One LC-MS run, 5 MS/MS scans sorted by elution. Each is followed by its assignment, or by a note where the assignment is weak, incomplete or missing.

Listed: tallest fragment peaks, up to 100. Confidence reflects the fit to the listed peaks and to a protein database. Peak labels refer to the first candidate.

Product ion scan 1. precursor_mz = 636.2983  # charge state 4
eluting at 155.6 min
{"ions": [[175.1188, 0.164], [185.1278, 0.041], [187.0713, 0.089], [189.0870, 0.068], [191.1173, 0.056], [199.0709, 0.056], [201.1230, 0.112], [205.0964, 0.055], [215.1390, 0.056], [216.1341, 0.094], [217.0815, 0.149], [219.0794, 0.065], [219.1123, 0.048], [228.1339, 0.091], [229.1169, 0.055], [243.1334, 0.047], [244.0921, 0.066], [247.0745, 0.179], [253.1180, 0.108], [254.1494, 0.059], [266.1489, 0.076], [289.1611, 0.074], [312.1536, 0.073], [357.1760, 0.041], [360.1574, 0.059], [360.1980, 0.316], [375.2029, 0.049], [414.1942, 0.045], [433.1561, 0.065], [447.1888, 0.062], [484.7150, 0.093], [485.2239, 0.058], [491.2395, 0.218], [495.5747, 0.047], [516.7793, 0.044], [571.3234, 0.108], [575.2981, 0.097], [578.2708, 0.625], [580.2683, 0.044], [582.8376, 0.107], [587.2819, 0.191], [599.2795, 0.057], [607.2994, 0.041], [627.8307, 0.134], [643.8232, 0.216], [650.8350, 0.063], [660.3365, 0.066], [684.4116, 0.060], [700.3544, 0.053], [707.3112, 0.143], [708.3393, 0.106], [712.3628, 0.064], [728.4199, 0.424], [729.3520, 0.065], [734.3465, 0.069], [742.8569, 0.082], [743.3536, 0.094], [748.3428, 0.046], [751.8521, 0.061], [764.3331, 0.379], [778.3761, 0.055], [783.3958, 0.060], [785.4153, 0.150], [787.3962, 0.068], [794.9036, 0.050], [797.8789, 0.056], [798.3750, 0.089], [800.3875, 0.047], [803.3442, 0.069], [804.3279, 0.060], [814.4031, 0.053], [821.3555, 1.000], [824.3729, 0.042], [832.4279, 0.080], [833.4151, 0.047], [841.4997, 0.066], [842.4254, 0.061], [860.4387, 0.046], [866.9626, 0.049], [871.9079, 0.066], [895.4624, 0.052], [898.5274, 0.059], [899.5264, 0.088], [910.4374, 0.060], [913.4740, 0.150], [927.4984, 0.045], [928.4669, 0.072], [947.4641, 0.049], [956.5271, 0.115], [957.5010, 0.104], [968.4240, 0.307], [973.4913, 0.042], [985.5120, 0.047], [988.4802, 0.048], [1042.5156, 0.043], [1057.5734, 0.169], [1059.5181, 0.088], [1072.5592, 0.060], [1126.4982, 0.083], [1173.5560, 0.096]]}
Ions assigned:
175.1188	y1
289.1611	y2
360.1980	y3
491.2395	y4
578.2708	y5
707.3112	y6
764.3331	y7
821.3555	y8
968.4240	y9
484.7150	y9^2+
1126.4982	y11
247.0745	b2
360.1574	b3
447.1888	b4
988.4802	b9
1059.5181	b10
1173.5560	b11
587.2819	b11^2+
643.8232	b12^2+
708.3393	b13^2+
803.3442	y8-H2O
804.3279	y8-NH3
742.8569	b14-H2O^2+
743.3536	b14-NH3^2+
778.3761	b15-H2O^2+
219.0794	a2
187.0713	int GE
189.0870	int ST
191.1173	int AF-CO
199.0709	int ES-H2O
201.1230	int LS
205.0964	int FG
215.1390	int LE-CO
216.1341	int SK
217.0815	int ES
219.1123	int AF
228.1339	int NL
229.1169	int DL
243.1334	int LE
244.0921	int GGE
357.1760	int NLE
599.2795	int PSTQAN
Sequence: MDLSKPSTQANLESAFGGESMANR with an M+1 precursor (99%)

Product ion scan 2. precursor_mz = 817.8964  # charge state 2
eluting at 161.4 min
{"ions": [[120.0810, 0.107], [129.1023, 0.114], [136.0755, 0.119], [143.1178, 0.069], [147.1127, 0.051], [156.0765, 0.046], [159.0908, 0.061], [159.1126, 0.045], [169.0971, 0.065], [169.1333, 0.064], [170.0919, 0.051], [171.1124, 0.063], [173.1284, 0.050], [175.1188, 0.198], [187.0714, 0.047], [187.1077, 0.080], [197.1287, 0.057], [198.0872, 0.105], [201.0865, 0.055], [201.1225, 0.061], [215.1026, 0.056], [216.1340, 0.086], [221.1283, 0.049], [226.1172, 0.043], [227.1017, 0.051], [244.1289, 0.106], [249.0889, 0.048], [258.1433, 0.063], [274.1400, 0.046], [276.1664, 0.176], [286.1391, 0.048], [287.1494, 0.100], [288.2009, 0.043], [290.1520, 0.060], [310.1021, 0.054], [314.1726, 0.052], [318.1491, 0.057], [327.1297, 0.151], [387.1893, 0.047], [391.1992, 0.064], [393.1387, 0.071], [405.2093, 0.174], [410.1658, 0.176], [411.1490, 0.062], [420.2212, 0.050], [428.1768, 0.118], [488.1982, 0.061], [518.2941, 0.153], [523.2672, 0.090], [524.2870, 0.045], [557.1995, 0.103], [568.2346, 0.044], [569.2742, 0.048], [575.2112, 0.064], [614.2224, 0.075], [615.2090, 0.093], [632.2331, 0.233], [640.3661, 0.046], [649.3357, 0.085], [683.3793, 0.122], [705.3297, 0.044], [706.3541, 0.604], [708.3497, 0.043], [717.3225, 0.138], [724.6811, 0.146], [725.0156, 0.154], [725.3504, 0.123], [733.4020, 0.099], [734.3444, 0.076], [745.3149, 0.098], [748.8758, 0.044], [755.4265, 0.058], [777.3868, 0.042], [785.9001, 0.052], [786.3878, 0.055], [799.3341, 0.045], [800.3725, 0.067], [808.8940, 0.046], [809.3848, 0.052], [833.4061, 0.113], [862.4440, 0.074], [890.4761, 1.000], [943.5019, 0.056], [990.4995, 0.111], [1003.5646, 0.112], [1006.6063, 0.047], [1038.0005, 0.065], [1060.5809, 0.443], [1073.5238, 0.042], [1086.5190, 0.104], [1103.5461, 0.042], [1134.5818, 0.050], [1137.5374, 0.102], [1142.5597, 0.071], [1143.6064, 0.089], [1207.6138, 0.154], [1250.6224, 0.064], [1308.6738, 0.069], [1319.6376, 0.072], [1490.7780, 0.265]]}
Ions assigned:
175.1188	y1
276.1664	y2
405.2093	y3
518.2941	y4
649.3357	y5
706.3541	y6
890.4761	y8
1003.5646	y9
1060.5809	y10
725.3504	y13^2+
575.2112	b5
632.2331	b6
745.3149	b7
557.1995	b5-H2O
614.2224	b6-H2O
615.2090	b6-NH3
799.3341	b8-NH3
717.3225	a7
808.8940	prec-H2O^2+
809.3848	prec-NH3^2+
Sequence: ANET(+27.99)MGIALGMIETR (60%); alternatively (+27.99)-ANETMGIALGMIETR (25%)

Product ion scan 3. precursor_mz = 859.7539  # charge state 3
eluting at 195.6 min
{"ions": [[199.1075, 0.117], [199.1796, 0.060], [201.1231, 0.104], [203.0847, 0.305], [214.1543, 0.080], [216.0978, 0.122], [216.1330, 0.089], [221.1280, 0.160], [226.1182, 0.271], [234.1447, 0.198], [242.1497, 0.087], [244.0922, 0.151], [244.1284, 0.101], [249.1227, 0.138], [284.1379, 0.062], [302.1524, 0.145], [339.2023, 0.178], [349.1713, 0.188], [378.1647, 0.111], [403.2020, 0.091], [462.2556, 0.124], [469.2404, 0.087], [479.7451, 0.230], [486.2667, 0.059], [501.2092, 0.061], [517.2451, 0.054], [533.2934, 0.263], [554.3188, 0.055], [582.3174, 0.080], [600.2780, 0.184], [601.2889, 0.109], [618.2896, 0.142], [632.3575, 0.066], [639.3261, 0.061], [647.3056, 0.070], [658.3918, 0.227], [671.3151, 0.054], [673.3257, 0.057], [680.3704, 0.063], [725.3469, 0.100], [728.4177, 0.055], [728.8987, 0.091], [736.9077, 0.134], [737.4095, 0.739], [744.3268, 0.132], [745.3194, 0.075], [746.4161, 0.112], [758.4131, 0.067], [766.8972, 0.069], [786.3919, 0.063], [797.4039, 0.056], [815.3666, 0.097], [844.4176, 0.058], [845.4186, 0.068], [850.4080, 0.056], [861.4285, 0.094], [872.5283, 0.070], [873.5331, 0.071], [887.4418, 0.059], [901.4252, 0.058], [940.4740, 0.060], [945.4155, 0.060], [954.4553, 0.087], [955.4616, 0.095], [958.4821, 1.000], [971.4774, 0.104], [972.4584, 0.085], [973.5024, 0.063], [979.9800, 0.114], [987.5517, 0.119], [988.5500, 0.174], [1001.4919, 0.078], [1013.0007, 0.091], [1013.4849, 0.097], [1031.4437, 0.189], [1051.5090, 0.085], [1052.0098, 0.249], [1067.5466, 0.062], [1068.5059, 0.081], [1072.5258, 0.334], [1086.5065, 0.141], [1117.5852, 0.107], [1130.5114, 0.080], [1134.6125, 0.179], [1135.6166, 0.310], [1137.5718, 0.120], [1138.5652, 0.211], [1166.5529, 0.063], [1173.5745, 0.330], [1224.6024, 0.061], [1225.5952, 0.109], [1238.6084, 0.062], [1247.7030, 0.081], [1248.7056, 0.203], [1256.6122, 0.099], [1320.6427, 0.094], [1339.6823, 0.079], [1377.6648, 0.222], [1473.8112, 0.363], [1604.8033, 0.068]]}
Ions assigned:
234.1447	y2
349.1713	y3
462.2556	y4
533.2934	y5
632.3575	y6
861.4285	y8
958.4821	y9
479.7451	y9^2+
1072.5258	y10
1173.5745	y11
1320.6427	y12
1377.6648	y13
1604.8033	y16
979.9800	y19^2+
203.0847	b2
302.1524	b3
403.2020	b4
517.2451	b6
618.2896	b7
901.4252	b9
972.4584	b10
1086.5065	b12
1256.6122	b14
216.1330	y2-H2O
940.4740	y9-H2O
971.4774	y19-NH3^2+
284.1379	b3-H2O
600.2780	b7-H2O
954.4553	b10-H2O
1068.5059	b12-H2O
1238.6084	b14-H2O
199.1075	int TP
201.1231	int VT
216.0978	int TN
221.1280	int FT-CO
249.1227	int FT
955.4616	b10-H2O isotope
Sequence: MAVTGGTPWAGGLGFTNPDNVALDSK with an M+1 precursor (99%)

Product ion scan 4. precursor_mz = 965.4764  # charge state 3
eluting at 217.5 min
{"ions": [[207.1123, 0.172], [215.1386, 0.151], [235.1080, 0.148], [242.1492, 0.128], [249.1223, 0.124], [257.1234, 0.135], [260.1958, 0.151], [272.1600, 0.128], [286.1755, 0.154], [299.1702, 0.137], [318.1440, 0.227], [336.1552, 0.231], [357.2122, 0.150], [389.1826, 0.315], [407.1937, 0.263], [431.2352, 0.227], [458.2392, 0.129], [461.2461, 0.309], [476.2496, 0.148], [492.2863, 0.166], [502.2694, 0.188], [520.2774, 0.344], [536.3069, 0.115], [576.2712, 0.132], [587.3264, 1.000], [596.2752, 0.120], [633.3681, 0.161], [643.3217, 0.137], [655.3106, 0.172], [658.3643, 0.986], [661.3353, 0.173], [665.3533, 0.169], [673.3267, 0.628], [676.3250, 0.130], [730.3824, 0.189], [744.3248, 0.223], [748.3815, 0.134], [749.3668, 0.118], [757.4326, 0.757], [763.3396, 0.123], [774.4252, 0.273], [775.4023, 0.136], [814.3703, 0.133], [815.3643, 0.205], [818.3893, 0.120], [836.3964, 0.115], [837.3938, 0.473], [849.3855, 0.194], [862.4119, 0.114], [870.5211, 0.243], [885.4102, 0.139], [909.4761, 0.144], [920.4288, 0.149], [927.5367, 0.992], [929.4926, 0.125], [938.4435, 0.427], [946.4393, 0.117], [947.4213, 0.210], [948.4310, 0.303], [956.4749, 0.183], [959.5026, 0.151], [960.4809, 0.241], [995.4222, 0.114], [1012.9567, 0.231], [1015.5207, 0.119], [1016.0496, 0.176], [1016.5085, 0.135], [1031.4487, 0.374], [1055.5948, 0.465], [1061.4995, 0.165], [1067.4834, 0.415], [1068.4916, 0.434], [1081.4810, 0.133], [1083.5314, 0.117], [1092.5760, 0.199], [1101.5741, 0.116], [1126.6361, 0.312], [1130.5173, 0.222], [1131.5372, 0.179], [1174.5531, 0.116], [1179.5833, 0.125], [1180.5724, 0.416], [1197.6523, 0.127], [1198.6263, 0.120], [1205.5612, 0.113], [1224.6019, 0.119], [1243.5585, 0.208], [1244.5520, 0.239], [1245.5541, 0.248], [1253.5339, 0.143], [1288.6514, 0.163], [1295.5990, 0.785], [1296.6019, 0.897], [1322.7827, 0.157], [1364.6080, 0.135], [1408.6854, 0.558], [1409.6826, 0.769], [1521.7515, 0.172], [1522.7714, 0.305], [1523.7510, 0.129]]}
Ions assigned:
431.2352	y4
587.3264	y6
658.3643	y7
757.4326	y8
870.5211	y9
927.5367	y10
1055.5948	y11
1126.6361	y12
1197.6523	y13
476.2496	b5
661.3353	b7
774.4252	b8
458.2392	b5-H2O
643.3217	b7-H2O
1131.5372	b12-NH3
257.1234	int AGQ
299.1702	int GQL
Sequence: GLFSAGQLN(+0.98)GTTGYEEAAAQGLVAGVNAAR (75%)

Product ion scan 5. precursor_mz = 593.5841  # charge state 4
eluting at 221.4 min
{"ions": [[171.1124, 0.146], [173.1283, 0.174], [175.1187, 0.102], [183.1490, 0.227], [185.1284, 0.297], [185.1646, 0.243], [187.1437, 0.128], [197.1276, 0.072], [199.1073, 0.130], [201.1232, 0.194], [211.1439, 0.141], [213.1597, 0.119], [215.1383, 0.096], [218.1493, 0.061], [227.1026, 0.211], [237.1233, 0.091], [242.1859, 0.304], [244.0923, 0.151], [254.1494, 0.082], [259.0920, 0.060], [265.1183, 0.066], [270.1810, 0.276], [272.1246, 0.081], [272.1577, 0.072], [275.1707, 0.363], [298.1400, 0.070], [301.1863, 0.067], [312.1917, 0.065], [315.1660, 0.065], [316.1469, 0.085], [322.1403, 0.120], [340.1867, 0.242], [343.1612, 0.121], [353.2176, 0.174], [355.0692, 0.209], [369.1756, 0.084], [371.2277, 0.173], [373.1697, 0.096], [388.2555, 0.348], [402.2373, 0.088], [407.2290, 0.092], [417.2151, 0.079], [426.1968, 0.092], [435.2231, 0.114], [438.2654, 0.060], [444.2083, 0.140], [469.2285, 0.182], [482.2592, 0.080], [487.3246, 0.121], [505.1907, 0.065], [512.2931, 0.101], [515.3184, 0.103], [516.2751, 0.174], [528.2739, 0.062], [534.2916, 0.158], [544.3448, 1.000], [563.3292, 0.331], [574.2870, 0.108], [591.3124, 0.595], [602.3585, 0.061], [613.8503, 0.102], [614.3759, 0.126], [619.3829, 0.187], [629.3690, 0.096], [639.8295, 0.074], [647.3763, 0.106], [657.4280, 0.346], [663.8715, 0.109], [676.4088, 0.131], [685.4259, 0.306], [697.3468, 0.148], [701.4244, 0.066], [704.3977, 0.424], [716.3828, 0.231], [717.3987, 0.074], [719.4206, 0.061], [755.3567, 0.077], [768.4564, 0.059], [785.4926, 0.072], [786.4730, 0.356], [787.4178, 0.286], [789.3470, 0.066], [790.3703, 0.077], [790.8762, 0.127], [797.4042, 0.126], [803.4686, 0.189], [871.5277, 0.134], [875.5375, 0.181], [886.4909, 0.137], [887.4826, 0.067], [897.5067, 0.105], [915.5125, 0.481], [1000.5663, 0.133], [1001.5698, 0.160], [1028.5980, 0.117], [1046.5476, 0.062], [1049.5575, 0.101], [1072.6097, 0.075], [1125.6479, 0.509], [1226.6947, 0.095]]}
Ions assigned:
218.1493	y2
275.1707	y3
388.2555	y4
487.3246	y5
544.3448	y6
657.4280	y7
786.4730	y8
915.5125	y9
1028.5980	y10
1125.6479	y11
563.3292	y11^2+
1226.6947	y12
613.8503	y12^2+
171.1124	b1
270.1810	b2
371.2277	b3
534.2916	b4
591.3124	b5
704.3977	b6
803.4686	b7
1046.5476	b10
201.1232	y2-NH3
768.4564	y8-H2O
897.5067	y9-H2O
353.2176	b3-H2O
516.2751	b4-H2O
242.1859	a2
183.1490	int PI-CO
185.1646	int IV-CO
199.1073	int TP
211.1439	int PI
213.1597	int IV
237.1233	int TY-CO
244.0923	int AGD
259.0920	int EE
265.1183	int TY
272.1246	int GDV
298.1400	int DVT-H2O
312.1917	int TPI
316.1469	int DVT
322.1403	int TYG
340.1867	int PIE
343.1612	int VAGD
373.1697	int GDVT
435.2231	int TYGI
469.2285	int PIEE
Sequence: (+57.02)-LVTYGIVAGDVTPIEEIGVIGAK (85%)

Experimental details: Sample conditions: organism: Synechococcus; treatment: uninfected. The proteins underwent trypsin digestion. Spectra were recorded on Q Exactive using HCD fragmentation.